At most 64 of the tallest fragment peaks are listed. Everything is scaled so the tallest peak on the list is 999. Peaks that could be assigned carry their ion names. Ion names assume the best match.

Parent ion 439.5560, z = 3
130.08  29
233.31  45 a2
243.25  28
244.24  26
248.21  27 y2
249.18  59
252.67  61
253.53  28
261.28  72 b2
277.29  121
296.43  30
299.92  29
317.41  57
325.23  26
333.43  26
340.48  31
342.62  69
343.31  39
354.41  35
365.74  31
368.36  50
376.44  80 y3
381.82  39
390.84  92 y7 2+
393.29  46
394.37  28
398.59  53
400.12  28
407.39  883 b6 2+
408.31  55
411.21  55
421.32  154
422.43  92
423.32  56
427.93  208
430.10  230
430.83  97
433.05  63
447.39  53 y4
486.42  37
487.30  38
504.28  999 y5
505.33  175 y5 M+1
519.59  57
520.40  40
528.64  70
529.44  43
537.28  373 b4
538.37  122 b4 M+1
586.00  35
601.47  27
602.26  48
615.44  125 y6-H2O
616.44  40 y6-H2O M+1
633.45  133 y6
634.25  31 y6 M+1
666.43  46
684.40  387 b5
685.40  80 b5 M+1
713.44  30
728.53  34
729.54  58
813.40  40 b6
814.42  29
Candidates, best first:
1. IFFEFEGAQTK - 99%
Calculated mass: 1315.6449 Da; Precursor mass error: +1.0 ppm; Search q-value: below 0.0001

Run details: Species listed for the study: Bathymodiolus thermophilus and Bathymodiolus azoricus. Recorded for this sample: material: gill tissue. Cleavage enzyme: trypsin. Fragment m/z values are accurate only to about 0.5.